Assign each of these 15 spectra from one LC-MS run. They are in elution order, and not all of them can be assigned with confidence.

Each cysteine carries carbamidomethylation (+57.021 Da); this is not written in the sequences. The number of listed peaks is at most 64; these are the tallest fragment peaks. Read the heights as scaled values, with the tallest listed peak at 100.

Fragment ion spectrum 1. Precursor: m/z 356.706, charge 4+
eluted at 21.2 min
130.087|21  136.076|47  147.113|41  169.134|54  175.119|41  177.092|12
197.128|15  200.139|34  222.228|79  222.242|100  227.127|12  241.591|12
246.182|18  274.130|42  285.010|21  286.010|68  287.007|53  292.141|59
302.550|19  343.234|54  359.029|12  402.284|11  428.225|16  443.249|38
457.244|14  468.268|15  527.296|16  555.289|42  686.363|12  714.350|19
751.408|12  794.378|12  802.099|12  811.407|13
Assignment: AKGGNVTREPAPVK (prob. 99%)
Explained intensity: 20% | Backbone bonds with an ion: 7 of 13 | Stretches of unproven order: A1-K2, G3-N5, T7-E9, P10-A11
Matched peaks: 130.087 [y1-17], 147.113 [y1], 200.139 [b2], 246.182 [y2], 343.234 [y3], 428.225 [b5], 457.244 [b9(2+)], 527.296 [b6]

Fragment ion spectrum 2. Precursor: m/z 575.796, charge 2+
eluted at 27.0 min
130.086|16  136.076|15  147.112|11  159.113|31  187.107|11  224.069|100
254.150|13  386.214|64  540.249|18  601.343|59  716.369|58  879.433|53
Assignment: GTLYDSKPGGR (prob. 90%)
Explained intensity: 58% | Backbone bonds with an ion: 4 of 10 | Stretches of unproven order: G1-L3, S6-K7, P8-R11
Matched peaks: 136.076 [immonium Y], 254.150 [b3-18], 386.214 [y4], 601.343 [y6], 716.369 [y7], 879.433 [y8]

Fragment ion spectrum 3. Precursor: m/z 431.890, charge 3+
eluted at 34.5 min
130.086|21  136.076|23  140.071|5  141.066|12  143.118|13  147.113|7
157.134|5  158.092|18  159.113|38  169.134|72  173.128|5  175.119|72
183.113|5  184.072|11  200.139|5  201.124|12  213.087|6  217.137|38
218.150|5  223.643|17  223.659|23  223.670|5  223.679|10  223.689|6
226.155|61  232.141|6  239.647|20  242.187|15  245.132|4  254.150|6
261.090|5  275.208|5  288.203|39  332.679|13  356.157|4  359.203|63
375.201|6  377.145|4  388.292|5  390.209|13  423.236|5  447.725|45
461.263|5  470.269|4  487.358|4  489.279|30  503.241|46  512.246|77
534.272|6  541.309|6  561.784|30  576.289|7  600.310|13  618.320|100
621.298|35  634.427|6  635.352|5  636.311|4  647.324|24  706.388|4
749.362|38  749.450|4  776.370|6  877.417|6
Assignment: no peptide assigned

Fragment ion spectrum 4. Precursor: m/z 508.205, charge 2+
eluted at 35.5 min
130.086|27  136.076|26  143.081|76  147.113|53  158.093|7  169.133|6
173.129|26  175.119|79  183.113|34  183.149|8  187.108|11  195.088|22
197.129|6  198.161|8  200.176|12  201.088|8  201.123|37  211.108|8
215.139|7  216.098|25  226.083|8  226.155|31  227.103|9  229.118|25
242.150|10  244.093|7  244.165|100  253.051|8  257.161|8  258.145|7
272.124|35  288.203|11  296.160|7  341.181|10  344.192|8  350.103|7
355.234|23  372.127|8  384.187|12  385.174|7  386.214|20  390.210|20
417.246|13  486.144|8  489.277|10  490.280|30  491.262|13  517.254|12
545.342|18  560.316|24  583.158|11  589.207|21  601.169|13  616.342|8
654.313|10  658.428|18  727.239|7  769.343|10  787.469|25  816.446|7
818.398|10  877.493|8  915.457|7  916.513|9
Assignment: not identified

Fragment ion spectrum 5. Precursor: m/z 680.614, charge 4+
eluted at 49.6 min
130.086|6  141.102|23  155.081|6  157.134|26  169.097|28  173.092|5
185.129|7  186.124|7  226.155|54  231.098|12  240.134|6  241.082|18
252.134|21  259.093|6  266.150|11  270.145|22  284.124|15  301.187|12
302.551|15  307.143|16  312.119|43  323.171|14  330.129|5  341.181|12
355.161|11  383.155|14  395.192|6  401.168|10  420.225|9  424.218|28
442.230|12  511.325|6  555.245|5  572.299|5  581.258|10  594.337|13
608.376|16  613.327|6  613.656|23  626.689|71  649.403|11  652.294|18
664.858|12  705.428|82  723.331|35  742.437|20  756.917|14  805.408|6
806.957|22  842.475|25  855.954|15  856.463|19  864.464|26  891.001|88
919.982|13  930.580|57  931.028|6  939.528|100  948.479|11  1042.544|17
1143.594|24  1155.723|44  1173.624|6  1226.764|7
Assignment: unassigned

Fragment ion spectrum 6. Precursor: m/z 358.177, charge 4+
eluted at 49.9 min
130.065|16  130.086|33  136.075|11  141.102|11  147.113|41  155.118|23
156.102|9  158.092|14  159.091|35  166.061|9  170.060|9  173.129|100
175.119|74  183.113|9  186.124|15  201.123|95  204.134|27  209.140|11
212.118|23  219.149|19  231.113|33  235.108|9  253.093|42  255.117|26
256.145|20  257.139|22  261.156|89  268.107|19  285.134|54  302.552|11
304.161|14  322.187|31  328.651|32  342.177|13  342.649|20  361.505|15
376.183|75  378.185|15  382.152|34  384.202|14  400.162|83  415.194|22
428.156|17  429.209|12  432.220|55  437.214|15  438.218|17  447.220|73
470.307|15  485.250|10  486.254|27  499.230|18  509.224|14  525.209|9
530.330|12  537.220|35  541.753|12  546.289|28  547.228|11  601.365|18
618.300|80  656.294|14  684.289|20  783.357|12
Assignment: unidentified

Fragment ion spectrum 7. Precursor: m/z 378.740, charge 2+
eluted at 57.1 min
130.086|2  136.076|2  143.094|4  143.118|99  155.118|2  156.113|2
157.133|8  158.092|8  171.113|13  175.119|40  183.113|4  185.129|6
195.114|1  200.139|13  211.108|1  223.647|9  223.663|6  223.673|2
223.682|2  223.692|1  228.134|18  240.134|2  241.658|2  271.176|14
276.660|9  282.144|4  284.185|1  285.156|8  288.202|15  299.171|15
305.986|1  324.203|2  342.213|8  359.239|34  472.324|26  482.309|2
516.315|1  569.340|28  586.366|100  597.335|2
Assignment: GINLAIR (prob. 90%)
Explained intensity: 88% | Backbone bonds with an ion: 5 of 6 | Stretches of unproven order: G1-I2
Matched peaks: 143.118 [a2], 157.133 [LA-28 internal], 158.092 [y1-17], 171.113 [b2], 175.119 [y1], 185.129 [LA internal], 200.139 [IN-28 internal], 228.134 [IN internal], 271.176 [y2-17], 285.156 [b3], 288.202 [y2], 299.171 [NLA internal], 342.213 [y3-17], 359.239 [y3], 472.324 [y4], 569.340 [y5-17], 586.366 [y5]

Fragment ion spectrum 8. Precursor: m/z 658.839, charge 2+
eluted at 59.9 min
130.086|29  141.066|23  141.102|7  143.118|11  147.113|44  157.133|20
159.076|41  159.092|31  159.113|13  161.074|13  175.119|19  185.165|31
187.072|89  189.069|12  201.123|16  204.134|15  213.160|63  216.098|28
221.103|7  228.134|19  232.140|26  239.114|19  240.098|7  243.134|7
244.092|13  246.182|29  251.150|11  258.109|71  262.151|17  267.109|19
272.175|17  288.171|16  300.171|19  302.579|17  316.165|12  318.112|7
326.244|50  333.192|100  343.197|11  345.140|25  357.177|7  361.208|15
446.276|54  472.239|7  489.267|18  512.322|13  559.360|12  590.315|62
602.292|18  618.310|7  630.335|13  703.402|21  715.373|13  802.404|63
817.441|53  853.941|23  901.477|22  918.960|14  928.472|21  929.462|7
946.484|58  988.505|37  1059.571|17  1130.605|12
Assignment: GEALENITQDVK (prob. 99%)
Explained intensity: 40% | Backbone bonds with an ion: 10 of 11 | Stretches of unproven order: G1-E2
Matched peaks: 130.086 [y1-17], 147.113 [y1], 159.076 [a2], 187.072 [b2], 240.098 [b3-18], 246.182 [y2], 258.109 [b3], 343.197 [y3-18], 345.140 [TQD internal], 357.177 [LEN internal], 361.208 [y3], 472.239 [y4-17], 489.267 [y4], 590.315 [y5], 703.402 [y6], 817.441 [y7], 928.472 [y8-18], 929.462 [y8-17], 946.484 [y8], 1059.571 [y9], 1130.605 [y10]

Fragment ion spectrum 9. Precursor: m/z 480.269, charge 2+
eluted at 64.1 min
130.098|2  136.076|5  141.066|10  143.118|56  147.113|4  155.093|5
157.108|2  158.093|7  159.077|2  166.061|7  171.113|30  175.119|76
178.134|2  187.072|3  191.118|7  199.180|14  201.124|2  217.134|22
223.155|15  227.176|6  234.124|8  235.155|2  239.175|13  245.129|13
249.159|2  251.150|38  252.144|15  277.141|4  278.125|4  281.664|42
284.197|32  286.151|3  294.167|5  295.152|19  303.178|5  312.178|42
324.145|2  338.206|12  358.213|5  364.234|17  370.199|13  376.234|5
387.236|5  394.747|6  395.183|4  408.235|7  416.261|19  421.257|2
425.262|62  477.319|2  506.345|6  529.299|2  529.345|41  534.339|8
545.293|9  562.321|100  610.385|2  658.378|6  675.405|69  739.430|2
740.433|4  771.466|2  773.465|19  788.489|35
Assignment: no reliable match

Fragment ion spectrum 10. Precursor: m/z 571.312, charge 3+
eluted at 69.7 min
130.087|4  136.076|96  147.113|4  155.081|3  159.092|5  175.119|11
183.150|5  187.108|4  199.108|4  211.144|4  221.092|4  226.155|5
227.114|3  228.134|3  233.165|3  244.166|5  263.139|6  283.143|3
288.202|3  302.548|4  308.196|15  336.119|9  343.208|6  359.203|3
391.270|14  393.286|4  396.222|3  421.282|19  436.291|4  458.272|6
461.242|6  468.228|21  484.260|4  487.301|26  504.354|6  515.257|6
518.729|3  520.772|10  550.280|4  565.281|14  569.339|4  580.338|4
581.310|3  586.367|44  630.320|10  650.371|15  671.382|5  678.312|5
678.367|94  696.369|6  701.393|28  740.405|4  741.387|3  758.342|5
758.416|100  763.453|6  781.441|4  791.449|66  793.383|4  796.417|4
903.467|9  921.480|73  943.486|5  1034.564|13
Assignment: no reliable match

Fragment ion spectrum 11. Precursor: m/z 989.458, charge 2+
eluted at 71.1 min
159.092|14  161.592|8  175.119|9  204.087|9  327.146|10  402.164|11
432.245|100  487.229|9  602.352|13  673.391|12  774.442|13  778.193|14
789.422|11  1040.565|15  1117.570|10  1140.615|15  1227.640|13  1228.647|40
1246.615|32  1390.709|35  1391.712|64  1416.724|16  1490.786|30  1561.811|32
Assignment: not identified

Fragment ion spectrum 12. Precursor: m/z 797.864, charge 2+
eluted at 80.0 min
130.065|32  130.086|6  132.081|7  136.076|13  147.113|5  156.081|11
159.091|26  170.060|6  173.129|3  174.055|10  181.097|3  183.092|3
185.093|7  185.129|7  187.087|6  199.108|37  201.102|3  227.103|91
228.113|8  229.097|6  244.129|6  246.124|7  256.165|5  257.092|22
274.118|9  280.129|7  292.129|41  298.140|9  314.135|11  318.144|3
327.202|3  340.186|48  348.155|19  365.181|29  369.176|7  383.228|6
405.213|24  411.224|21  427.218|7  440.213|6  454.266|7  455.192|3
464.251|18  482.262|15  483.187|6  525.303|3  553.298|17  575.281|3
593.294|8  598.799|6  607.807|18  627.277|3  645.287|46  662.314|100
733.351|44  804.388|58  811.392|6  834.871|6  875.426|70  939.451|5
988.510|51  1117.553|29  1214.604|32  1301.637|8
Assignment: unidentified

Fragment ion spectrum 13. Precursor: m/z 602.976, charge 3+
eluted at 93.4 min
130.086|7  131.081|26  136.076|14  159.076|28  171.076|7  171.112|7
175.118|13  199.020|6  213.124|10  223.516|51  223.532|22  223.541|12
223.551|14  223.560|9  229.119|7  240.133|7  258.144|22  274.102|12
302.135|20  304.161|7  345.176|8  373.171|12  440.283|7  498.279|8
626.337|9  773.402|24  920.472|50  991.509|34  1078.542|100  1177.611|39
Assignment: unassigned

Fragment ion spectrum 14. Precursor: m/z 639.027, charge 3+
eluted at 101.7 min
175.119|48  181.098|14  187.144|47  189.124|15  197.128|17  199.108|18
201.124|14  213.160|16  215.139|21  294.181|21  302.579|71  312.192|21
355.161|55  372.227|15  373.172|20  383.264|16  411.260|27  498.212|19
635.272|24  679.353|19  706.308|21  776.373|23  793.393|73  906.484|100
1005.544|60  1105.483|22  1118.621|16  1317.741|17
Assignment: GDVTILPTLVINNVQYR (prob. 90%)
Explained intensity: 74% | Backbone bonds with an ion: 7 of 16 | Stretches of unproven order: G1-T4, I5-T8, N13-Y16
Matched peaks: 175.119 [y1], 181.098 [PT-18 internal], 187.144 [TI-28 internal], 197.128 [TI-18 internal], 199.108 [PT internal], 201.124 [VT internal], 213.160 [LV internal], 215.139 [TI internal], 294.181 [LPT-18 internal], 312.192 [LPT internal], 355.161 [b4-18], 373.172 [b4], 411.260 [PTLV internal], 679.353 [y5], 776.373 [y6-17], 793.393 [y6], 906.484 [y7], 1005.544 [y8], 1118.621 [y9]

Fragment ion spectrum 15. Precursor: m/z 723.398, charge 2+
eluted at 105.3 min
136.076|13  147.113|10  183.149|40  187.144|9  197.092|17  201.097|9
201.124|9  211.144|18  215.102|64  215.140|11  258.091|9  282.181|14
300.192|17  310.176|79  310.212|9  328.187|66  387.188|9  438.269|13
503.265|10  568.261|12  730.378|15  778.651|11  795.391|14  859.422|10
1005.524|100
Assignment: (ac)-ATLLPIVQYEEK (prob. 95%)
Explained intensity: 89% | Backbone bonds with an ion: 6 of 11 | Stretches of unproven order: A1-T2, P5-I6, V7-Q8, Y9-E11
Matched peaks: 136.076 [immonium Y], 147.113 [y1], 183.149 [LP-28 internal], 187.144 [TL-28 internal], 197.092 [b2-18], 211.144 [LP internal], 215.102 [b2], 215.140 [TL internal], 300.192 [a3], 310.176 [b3-18], 310.212 [PIV internal], 328.187 [b3], 387.188 [y3-18], 438.269 [PIVQ internal], 503.265 [y8(2+)], 568.261 [y4], 730.378 [PIVQYE internal], 795.391 [y6], 1005.524 [y8]

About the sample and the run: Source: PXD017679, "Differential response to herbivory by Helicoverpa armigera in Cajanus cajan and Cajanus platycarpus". Sampled organism(s): Cajanus cajan. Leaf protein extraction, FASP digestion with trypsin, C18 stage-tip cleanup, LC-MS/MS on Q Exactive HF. The protease here was trypsin. Instrument of acquisition: Q Exactive HF.